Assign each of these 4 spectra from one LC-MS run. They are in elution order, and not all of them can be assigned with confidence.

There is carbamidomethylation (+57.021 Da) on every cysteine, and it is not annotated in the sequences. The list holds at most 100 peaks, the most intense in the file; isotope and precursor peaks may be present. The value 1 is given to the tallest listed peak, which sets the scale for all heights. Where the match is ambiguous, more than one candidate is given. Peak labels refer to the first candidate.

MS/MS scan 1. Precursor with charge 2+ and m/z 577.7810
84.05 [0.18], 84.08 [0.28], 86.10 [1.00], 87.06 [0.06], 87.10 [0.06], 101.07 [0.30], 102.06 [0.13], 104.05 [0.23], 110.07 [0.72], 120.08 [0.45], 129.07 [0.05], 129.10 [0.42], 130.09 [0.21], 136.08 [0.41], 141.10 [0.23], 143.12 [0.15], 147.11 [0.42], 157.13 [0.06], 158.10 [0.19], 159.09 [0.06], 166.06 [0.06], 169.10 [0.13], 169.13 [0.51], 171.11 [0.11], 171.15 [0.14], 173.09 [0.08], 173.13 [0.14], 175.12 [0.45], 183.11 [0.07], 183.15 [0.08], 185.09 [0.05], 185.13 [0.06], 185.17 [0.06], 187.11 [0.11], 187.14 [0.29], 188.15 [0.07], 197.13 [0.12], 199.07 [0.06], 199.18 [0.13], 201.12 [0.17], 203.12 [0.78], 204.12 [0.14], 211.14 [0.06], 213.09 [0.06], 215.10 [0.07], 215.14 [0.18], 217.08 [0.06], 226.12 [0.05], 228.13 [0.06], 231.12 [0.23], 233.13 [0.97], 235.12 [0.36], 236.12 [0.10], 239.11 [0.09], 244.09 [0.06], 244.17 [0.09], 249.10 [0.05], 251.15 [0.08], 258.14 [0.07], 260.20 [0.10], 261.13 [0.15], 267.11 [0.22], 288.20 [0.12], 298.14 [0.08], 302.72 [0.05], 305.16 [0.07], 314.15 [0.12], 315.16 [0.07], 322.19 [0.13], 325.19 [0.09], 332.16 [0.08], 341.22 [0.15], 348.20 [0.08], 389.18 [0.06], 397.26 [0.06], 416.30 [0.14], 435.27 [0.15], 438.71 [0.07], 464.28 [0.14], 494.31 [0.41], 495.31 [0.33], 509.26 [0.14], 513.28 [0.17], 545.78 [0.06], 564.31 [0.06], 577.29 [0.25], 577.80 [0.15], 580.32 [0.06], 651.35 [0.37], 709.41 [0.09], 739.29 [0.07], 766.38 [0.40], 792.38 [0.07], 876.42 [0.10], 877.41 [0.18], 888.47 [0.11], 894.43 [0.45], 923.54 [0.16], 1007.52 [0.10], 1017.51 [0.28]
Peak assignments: 86.10 = imm(L/I); 233.13 = a2; 120.08 = imm(F); 175.12 = y1; 894.43 = y7; 766.38 = y6; 651.35 = y5; 101.07 = imm(Q); 104.05 = imm(M); 84.05 = imm(E-H2O); 877.41 = y7-NH3; 261.13 = b2; 435.27 = y3; 322.19 = y2; 102.06 = imm(E); 197.13 = b2-CH4SO; 876.42 = y7-H2O; 1007.52 = y8; 325.19 = b3-CH4SO; 438.71 = y7-H2O++; 305.16 = y2-NH3; 389.18 = b3; 545.78 = precursor-CH4SO++; 564.31 = y4; 87.10 = imm(L/I) isotope
Candidate: M[+15.9949]LQDSELFR, 99%
Measured neutral mass: 1153.547 Da

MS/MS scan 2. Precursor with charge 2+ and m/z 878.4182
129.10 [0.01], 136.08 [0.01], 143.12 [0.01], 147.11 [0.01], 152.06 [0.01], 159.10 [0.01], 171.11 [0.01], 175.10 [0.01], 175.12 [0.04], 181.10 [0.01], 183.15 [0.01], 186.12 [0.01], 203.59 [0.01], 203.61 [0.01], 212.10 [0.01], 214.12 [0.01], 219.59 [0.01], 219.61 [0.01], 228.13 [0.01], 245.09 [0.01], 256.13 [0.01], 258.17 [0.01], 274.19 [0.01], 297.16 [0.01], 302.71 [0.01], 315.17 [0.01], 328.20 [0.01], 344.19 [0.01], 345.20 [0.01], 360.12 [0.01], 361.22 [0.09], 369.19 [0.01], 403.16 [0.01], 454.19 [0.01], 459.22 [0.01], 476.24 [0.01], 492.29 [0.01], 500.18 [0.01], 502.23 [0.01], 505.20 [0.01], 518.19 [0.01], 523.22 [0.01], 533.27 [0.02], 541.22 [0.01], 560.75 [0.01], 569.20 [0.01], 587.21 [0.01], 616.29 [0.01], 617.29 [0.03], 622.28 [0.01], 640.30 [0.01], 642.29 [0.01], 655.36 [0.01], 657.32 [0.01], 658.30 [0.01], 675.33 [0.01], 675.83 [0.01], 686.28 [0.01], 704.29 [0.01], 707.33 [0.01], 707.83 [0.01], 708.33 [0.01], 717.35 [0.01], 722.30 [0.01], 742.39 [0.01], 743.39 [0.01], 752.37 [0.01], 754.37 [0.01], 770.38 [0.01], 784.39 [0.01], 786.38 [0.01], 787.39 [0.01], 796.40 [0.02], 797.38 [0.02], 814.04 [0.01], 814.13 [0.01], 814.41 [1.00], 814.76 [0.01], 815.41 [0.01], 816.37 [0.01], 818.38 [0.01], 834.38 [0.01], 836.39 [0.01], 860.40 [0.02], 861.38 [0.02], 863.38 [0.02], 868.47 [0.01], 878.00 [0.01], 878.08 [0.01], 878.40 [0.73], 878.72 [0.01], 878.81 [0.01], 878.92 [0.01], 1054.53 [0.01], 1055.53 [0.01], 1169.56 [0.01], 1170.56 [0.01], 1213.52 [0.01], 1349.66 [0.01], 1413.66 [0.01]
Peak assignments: 175.12 = y1; 707.33 = y12++; 1169.56 = y10; 707.83 = y12++ isotope; 136.08 = imm(Y); 675.33 = y12-CH4SO++; 1054.53 = y9; 1349.66 = y12-CH4SO; 171.11 = b2; 655.36 = y5; 228.13 = b3; 675.83 = y12-CH4SO++ isotope; 492.29 = y4; 143.12 = a2; 1055.53 = y9 isotope; 708.33 = y12++ 2nd isotope; 1413.66 = y12; 868.47 = y7
Candidate: VAGNPM[+15.9949]N[+0.9840]GENVYGFIR picked at isotope +1, 30%; or VAGNPM[+15.9949]NGEN[+0.9840]VYGFIR picked at isotope +1, 5%
Measured neutral mass: 1754.822 Da (M+1 peak)

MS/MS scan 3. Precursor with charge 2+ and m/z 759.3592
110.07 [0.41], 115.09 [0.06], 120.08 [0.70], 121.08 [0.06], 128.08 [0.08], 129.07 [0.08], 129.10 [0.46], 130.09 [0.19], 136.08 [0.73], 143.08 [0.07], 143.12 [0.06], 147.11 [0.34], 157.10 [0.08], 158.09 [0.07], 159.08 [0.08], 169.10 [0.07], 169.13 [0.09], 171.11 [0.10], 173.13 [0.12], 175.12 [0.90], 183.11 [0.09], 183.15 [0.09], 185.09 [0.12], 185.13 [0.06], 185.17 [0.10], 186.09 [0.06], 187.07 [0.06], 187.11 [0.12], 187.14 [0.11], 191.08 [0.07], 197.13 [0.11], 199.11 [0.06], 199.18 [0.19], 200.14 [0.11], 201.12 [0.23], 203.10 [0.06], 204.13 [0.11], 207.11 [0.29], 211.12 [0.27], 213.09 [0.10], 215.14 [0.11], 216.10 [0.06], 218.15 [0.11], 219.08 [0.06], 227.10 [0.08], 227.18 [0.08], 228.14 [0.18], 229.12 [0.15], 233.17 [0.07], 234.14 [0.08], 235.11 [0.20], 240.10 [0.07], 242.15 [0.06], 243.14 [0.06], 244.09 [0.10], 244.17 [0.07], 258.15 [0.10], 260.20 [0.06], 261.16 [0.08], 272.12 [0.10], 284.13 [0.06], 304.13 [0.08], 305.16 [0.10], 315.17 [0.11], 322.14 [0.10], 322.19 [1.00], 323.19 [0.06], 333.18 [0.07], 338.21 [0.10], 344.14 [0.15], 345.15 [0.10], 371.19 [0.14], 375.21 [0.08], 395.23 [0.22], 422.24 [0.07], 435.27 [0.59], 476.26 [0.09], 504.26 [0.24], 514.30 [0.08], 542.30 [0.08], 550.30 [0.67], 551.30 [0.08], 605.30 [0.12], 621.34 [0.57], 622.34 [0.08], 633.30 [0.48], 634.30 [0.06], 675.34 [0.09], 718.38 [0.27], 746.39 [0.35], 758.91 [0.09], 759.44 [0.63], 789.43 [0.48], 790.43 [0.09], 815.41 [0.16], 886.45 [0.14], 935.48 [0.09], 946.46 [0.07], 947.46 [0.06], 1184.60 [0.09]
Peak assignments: 136.08 = imm(Y); 120.08 = imm(F); 633.30 = y11-NH3++; 129.10 = y1-H2O; 147.11 = y1; 207.11 = a2; 235.11 = b2; 130.09 = y1-NH3; 187.11 = y2-NH3; 204.13 = y2; 315.17 = y3-H2O; 322.14 = b3; 675.34 = y6; 935.48 = y8; 304.13 = b3-H2O; 333.18 = y3; 121.08 = imm(F) isotope
Candidate: AYSMEFLNEVEGK picked at isotope +1, 99%
Organism: Caenorhabditis elegans; Measured neutral mass: 1516.704 Da (M+1 peak)

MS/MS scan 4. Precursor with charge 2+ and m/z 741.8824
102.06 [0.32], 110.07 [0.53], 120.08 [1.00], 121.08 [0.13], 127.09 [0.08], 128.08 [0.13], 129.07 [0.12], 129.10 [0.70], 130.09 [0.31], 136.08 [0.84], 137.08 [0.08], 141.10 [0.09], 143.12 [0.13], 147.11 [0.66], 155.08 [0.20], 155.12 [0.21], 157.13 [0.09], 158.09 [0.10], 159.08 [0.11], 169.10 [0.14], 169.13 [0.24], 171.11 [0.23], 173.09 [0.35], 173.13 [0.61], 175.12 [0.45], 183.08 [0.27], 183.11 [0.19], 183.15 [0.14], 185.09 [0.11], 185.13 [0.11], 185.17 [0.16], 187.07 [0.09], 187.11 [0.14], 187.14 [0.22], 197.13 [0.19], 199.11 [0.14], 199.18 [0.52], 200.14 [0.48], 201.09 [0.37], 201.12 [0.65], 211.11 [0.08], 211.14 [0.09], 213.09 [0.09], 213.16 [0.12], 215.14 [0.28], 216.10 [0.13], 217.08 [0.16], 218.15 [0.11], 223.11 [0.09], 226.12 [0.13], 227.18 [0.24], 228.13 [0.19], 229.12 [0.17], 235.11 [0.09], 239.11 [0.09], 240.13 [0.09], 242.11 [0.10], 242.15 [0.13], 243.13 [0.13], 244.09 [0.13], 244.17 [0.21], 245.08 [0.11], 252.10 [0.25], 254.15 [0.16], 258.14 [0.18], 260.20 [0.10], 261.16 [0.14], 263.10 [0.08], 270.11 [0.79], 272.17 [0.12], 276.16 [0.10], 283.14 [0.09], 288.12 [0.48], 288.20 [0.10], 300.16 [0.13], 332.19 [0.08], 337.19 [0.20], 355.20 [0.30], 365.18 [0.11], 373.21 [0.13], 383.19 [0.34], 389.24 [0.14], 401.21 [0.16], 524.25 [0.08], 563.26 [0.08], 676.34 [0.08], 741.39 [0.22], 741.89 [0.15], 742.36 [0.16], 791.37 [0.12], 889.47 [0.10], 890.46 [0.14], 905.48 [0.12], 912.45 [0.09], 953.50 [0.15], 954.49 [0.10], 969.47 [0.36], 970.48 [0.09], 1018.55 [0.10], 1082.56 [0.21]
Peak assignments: 120.08 = imm(F); 270.11 = b3-H2O; 129.10 = y1-H2O; 147.11 = y1; 288.12 = b3; 201.09 = b2; 969.47 = y8; 173.09 = a2; 383.19 = y6++; 102.06 = a1; 130.09 = y1-NH3; 183.08 = b2-H2O; 1082.56 = y9; 258.14 = y2-H2O; 401.21 = b4; 389.24 = y3; 121.08 = imm(F) isotope; 276.16 = y2; 970.48 = y8 isotope; 912.45 = y7
Candidate: EASIIGFNM[+31.9898]VLEK, 80%
Measured neutral mass: 1481.750 Da

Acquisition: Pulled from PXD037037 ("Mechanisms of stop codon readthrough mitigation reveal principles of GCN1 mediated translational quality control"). Organisms in this study: Caenorhabditis elegans and Homo sapiens. Digest: trypsin. Fragment spectra were generated by HCD and measured on Q Exactive HF.